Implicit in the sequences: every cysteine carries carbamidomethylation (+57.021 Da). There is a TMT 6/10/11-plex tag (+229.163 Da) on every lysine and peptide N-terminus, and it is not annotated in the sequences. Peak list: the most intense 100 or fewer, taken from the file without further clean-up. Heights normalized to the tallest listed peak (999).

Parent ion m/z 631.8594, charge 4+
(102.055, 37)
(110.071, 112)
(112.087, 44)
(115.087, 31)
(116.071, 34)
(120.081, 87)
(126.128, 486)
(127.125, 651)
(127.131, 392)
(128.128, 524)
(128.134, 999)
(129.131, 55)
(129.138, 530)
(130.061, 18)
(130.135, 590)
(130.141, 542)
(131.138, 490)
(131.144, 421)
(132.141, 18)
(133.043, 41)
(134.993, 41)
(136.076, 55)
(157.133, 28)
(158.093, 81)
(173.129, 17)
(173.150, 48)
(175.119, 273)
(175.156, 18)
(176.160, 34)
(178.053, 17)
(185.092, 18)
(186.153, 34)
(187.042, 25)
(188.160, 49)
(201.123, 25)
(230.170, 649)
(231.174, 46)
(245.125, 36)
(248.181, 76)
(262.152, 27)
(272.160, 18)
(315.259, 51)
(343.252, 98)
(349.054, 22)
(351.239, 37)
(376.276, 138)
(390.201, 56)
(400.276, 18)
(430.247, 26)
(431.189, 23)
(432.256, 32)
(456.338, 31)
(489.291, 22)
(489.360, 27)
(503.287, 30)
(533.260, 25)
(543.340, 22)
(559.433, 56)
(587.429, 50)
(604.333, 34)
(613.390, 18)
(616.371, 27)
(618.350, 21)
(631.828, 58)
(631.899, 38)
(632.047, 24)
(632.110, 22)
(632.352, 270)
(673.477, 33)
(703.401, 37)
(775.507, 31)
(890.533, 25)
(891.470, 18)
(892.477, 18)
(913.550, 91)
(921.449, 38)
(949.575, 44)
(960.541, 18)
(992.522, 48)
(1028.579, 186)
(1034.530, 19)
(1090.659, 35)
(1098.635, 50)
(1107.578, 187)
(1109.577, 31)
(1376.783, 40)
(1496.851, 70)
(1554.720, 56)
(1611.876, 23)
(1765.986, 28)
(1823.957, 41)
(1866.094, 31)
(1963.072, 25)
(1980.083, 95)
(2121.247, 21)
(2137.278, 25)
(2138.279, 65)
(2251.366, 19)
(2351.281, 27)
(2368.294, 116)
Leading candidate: KNPDDFKTCVSLAVSR
Reliability: 99%
Modified residues: only the fixed ones | Error: -0.1 ppm | Bonds covered: 10 of 15 | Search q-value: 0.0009 | From protein: AP-2 complex subunit alpha-1 (AP2A1, O95782) | Measured neutral mass: 2523.408 Da
Identified fragments:
  128.134 reporter ion
  127.125 reporter ion
  230.170 tag ion
  130.135 reporter ion
  130.141 reporter ion
  129.138 reporter ion
  128.128 reporter ion
  131.138 reporter ion
  126.128 reporter ion
  131.144 reporter ion
  127.131 reporter ion
  175.119 y1
  1028.579 b5
  1980.083 b11
  913.550 b4
  120.081 immonium F
  158.093 y1-NH3
  1496.851 y11
  559.433 a1
  129.131 reporter ion
  587.429 b1
  992.522 y9
  231.174 tag ion isotope
  112.087 immonium R-NH3
  1823.957 y14
  133.043 immonium C(cam)
  351.239 b2²⁺
  245.125 y2-NH3
  673.477 a2
  432.256 y4
  262.152 y2
  1963.072 b11-NH3
  1611.876 y12
  272.160 int SLA
  892.477 y8 isotope
  132.141 reporter ion isotope
  891.470 y8

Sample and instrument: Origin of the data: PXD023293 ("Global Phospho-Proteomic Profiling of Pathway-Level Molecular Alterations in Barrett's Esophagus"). The material is from Homo sapiens. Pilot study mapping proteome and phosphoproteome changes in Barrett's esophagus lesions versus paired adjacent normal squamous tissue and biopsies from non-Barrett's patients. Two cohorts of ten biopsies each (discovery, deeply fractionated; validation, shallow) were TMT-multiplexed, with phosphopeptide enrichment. The digestion used trypsin. Mass spectrometer used: Q Exactive HF-X. Where isotope peaks gave a fragment's charge, it was converted to its singly charged m/z.